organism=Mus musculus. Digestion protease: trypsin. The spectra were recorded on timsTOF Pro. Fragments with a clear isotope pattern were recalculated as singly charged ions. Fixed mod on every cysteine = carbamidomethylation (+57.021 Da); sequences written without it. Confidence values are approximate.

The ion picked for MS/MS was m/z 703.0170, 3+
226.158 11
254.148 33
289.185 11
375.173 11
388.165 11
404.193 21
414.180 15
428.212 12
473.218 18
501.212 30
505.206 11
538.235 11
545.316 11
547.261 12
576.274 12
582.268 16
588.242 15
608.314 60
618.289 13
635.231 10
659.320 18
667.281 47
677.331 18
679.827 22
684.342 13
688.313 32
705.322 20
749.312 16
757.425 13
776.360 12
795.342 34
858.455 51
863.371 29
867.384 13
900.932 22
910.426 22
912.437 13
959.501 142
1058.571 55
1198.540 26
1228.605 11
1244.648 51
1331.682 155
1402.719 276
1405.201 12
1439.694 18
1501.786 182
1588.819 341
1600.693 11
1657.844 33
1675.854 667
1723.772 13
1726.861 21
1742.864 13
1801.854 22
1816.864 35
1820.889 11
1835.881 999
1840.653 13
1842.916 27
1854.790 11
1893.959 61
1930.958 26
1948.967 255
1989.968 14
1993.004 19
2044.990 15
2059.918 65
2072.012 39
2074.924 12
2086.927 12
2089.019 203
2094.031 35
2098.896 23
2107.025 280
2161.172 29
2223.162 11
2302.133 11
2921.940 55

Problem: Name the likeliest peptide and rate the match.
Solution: GTICSSVASWVTHLQASFR (0.99)

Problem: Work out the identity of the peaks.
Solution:
| m/z | ion |
|---|---|
| 608.314 | y5 |
| 858.455 | y7 |
| 959.501 | y8 |
| 1058.571 | y9 |
| 1244.648 | y10 |
| 1331.682 | y11 |
| 1402.719 | y12 |
| 1501.786 | y13 |
| 1588.819 | y14 |
| 1675.854 | y15 |
| 1835.881 | y16 |
| 1948.967 | y17 |
| 705.322 | b7 |
| 776.360 | b8 |
| 1657.844 | y15-H2O |
| 1930.958 | y17-H2O |
| 254.148 | b3-H2O |
| 414.180 | b4-H2O |
| 501.212 | b5-H2O |
| 588.242 | b6-H2O |
| 677.331 | a7 |
| 2107.025 | p |

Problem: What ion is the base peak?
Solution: mz=1835.881; ion=y16; description=the last 16 residues (CSSVASWVTHLQASFR), charge 1+

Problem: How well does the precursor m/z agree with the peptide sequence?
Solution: Since the calculated m/z is 703.0178, the error works out to -1.2 ppm.

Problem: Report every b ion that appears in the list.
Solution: b7 and b8.

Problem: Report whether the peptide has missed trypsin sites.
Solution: Zero missed sites.